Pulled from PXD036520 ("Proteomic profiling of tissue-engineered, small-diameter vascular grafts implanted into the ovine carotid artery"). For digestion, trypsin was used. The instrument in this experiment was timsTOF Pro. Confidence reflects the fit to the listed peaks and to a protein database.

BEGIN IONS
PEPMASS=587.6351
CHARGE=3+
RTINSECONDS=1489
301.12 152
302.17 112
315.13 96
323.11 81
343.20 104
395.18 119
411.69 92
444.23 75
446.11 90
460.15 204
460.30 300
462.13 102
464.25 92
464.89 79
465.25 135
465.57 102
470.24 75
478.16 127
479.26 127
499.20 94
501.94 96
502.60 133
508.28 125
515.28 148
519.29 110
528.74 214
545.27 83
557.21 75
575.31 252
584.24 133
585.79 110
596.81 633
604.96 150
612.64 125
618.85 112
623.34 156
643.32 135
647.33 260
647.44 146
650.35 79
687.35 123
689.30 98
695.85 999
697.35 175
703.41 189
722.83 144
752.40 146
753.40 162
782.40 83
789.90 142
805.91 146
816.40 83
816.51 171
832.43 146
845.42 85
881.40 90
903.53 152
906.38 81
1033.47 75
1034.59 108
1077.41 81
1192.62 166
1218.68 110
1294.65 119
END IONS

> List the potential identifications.
AGELPTC[Carbamidomethyl]ESLKDTIAR (almost certain)

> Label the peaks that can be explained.
343.20 → y6-18^2
478.16 → TC[Carbamidomethyl]ES internal
575.31 → y5
596.81 → y10^2
647.33 → y11^2
687.35 → y12-17^2
695.85 → y12^2
703.41 → y6
752.40 → y13^2
816.51 → y7
845.42 → y15^2
903.53 → y8
1192.62 → y10

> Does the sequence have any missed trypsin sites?
Count: 1. Location: after K11.

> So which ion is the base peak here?
Assignment for m/z 695.85: y12^2, i.e. the last 12 residues (PTCESLKDTIAR), charge 2+.

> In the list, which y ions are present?
y5, y6, y7, y8, y10, y11, y12, y13 and y15.